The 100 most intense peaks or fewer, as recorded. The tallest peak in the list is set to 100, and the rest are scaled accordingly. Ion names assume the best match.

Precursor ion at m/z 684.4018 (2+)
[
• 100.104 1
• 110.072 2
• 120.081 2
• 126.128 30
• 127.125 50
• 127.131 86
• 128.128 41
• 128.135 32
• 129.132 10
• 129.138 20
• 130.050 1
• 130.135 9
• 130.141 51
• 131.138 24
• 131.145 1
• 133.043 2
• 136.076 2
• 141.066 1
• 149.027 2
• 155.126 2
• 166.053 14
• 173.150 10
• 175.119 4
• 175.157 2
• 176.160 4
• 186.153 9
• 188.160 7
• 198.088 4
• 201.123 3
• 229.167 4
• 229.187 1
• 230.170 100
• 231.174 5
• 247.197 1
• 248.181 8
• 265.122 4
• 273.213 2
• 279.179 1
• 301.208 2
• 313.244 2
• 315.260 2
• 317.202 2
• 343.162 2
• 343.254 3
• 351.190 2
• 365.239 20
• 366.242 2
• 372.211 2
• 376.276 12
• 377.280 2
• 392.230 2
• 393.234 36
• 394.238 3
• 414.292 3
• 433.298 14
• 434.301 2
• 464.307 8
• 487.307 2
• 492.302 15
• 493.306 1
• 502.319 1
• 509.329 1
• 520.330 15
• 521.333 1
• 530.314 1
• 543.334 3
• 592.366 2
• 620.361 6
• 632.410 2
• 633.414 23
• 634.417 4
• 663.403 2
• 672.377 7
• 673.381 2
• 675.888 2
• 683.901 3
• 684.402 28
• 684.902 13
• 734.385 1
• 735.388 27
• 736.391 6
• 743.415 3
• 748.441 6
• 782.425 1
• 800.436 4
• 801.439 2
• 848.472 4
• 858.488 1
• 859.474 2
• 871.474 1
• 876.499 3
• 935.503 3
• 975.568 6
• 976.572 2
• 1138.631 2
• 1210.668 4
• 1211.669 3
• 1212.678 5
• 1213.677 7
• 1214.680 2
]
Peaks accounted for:
m/z 376.276: y1 +K(+229.16)
m/z 433.298: y2 +G
m/z 520.330: y3 +S
m/z 633.414: y4 +L
m/z 748.441: y5 +D
m/z 876.499: y6 +Q
m/z 975.568: y7 +V
m/z 393.234: b1 +(+229.16)-Y
m/z 492.302: b2 +V
m/z 620.361: b3 +Q
m/z 735.388: b4 +D
m/z 848.472: b5 +L
m/z 935.503: b6 +S
m/z 502.319: y3-H2O
m/z 858.488: y6-H2O
m/z 859.474: y6-NH3
m/z 365.239: a1
m/z 464.307: a2
m/z 592.366: a3
m/z 675.888: precursor-NH3^2
m/z 684.402: precursor^2
m/z 201.123: int LS
m/z 343.162: int VQD
m/z 136.076: Imm-Y
m/z 230.170: whole tag
m/z 126.128: reporter ion
m/z 127.125: reporter ion
m/z 127.131: reporter ion
m/z 128.128: reporter ion
m/z 128.135: reporter ion
m/z 129.132: reporter ion
m/z 129.138: reporter ion
m/z 130.135: reporter ion
m/z 130.141: reporter ion
m/z 131.138: reporter ion
m/z 131.145: reporter ion
m/z 231.174: whole tag M+1
m/z 366.242: a1 M+1
m/z 377.280: y1 M+1
m/z 394.238: b1 M+1
m/z 434.301: y2 M+1
m/z 493.306: b2 M+1
m/z 521.333: y3 M+1
m/z 634.417: y4 M+1
m/z 684.902: precursor^2 M+1
m/z 736.391: b4 M+1
m/z 976.572: y7 M+1
Peptide matches:
1. (+229.16)-YVQDLSGK(+229.16) - firm, 99%
Mods: a TMT 6/10/11-plex tag on the N-terminus and a TMT 6/10/11-plex tag on K8
Monoisotopic mass: 1366.7862 Da
Neutral mass: 1366.789 Da
Residues the ladder does not order: none

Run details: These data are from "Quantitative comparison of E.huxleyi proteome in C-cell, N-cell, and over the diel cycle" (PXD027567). Organism: Emiliania huxleyi. Protease used: trypsin. How were the spectra acquired? On Q Exactive HF, using HCD.